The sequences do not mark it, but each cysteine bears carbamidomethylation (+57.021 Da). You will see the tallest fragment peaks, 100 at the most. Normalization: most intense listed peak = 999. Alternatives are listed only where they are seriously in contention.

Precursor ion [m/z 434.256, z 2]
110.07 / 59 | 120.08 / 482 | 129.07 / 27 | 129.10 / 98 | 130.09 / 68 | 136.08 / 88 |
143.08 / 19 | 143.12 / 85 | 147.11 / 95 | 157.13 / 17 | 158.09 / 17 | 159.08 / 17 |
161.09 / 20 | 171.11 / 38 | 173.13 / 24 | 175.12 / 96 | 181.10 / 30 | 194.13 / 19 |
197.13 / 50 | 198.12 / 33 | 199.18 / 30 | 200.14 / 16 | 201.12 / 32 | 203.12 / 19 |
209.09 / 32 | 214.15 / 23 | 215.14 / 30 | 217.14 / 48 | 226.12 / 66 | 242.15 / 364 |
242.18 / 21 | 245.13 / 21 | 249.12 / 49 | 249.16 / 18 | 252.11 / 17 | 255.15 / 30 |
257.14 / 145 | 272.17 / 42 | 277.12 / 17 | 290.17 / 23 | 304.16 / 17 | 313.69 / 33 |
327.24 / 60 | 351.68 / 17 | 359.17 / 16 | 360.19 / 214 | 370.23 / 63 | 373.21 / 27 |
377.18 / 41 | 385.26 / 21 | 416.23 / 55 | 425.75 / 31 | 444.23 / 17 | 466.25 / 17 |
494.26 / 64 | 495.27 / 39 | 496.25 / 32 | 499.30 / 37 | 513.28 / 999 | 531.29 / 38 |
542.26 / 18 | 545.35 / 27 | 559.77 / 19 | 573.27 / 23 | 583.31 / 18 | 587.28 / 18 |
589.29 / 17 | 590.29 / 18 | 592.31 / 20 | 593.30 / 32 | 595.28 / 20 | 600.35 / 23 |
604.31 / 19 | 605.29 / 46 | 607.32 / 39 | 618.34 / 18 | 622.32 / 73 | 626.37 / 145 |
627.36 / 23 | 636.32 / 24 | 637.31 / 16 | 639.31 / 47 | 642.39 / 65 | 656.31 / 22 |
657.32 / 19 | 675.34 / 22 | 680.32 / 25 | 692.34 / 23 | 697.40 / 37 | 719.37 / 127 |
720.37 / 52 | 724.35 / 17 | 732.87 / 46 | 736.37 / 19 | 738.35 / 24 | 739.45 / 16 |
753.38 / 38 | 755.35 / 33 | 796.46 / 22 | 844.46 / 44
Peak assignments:
129.07,b2
158.09,y1-17
175.12,y1
214.15,a3
242.15,b3
255.15,y2-17
257.14,y5^2
272.17,y2
313.69,y6^2
370.23,y7^2
416.23,y4
425.75,parent-17^2
495.27,y5-18
496.25,y5-17
513.28,y5
626.37,y6
739.45,y7
796.46,y8
Proposed peptide: AGLLPSGPR, 0.99
Molecular formula: C38H66N12O11 | Monoisotopic mass: 866.4974 Da | Matched intensity: 39% | Backbone bonds with an ion: 7 of 8 | Stretches of unproven order: S6-G7

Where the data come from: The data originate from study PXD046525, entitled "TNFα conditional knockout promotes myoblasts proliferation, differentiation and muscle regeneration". The sample analysed here came from Mus musculus. Sample details: material: primary myoblasts; genotype: floxed control (Tnf flox); time: 2 days differentiation; extract: cytoplasmic protein fraction. Enzyme: trypsin. For these measurements the instrument was Orbitrap Exploris 480 and fragmentation was done by HCD.